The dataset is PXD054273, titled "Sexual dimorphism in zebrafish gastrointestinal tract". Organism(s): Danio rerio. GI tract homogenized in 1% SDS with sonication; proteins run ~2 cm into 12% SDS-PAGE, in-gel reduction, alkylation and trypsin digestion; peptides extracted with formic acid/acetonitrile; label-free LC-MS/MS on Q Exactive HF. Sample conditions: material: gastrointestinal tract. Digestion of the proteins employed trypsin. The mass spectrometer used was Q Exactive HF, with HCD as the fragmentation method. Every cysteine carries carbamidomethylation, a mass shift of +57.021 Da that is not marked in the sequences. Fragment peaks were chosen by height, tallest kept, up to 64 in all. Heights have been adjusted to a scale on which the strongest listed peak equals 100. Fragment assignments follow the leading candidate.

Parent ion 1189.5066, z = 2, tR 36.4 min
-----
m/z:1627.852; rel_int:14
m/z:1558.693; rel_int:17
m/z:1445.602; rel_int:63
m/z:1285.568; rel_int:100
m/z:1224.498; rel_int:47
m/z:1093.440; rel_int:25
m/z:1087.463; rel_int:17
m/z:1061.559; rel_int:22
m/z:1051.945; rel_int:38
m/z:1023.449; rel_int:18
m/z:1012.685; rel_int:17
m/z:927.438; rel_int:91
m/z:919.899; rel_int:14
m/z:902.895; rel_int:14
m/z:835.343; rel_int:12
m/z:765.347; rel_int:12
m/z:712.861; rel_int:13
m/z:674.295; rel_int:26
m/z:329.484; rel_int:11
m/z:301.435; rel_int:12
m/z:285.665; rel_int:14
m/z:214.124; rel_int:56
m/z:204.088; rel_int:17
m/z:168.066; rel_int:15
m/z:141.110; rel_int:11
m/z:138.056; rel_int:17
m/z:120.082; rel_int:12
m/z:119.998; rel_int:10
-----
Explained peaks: y5 (674.30) | y8 +PGV (927.44) | y9 +C (1087.46) | y11 +PT (1285.57) | y12 +C (1445.60) | y13 +I (1558.69) | y18++ (1051.95) | b9 (1093.44) | imm(F) (120.08)
Best match: FQGPTCEICPTCPGVCTEHK
P(correct): 90%
Chemical formula: C98H152N28O33S4; Mass error: +1.1 ppm; Intensity explained: 53%; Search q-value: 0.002; Observed mass: 2376.999 Da